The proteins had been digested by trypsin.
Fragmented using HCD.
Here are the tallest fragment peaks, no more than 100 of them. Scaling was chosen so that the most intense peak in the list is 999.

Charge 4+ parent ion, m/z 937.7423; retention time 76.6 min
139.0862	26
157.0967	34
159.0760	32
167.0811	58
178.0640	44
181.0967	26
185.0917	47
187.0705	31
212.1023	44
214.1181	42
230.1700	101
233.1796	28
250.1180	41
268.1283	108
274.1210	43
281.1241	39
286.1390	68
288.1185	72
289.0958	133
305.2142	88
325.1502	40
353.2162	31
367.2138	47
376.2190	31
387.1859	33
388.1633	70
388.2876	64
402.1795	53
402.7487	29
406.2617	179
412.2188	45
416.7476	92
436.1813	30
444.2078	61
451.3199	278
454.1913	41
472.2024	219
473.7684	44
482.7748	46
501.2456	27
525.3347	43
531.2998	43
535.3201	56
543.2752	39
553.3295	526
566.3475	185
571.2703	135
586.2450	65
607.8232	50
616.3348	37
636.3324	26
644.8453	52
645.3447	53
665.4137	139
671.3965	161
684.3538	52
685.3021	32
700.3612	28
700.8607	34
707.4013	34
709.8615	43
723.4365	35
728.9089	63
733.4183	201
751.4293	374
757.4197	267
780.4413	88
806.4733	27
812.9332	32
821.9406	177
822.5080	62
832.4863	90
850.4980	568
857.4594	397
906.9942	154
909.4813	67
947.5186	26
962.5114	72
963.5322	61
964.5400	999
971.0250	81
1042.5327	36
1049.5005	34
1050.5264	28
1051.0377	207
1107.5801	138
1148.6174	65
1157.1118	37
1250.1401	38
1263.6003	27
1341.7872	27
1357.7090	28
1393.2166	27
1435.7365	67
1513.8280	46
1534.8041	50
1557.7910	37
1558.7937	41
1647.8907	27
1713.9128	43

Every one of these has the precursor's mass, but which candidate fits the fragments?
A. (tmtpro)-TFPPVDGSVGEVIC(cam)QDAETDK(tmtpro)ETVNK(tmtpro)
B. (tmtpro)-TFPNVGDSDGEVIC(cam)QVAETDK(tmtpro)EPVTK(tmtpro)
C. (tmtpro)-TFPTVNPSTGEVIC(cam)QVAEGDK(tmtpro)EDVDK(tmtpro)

The answer is (tmtpro)-TFPTVNPSTGEVIC(cam)QVAEGDK(tmtpro)EDVDK(tmtpro), option C.

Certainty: high, 99%
What each peak is: y1 +K(tmtpro) (451.3199); y2 +D (566.3475); y3 +V (665.4137); y4 +D (780.4413); y5 +E (909.4813); y6 +K(tmtpro) (1341.7872); y6(2+) (671.3965); y7(2+) +D (728.9089); y8 +G (1513.8280); y8(2+) (757.4197); y9(2+) +E (821.9406); y10 +A (1713.9128); y10(2+) (857.4594); y11(2+) +V (906.9942); y12(2+) +Q (971.0250); y13(2+) +C(cam) (1051.0377); y14(2+) +I (1107.5801); y15(2+) +V (1157.1118); y17(2+) +GE (1250.1401); b1 +(tmtpro)-T (406.2617); b2 +F (553.3295); b4 +PT (751.4293); b5 +V (850.4980); b6 +N (964.5400); b8 +PS (1148.6174); b11 +TGE (1435.7365); b12 +V (1534.8041); b13 +I (1647.8907); y9-H2O(2+) (812.9332); y12-NH3(2+) (962.5114); y13-NH3(2+) (1042.5327); b2-H2O (535.3201); b4-H2O (733.4183); b5-H2O (832.4863); b6-NH3 (947.5186); a2 (525.3347); a4 (723.4365); a5 (822.5080); int. PS-CO (157.0967); int. TG (159.0760); int. PS-H2O (167.0811); int. PS (185.0917); int. GE (187.0705); int. NP (212.1023); int. VN (214.1181); int. PST-H2O (268.1283); int. IC(cam) (274.1210); int. PST (286.1390); int. TGE (288.1185); int. C(cam)Q (289.0958); int. TGEV (387.1859); int. C(cam)QV (388.1633); int. IC(cam)Q (402.1795); int. PTVN (412.2188); int. PSTGE (472.2024); int. VIC(cam)Q (501.2456); int. PSTGEV (571.2703); intact tag (305.2142)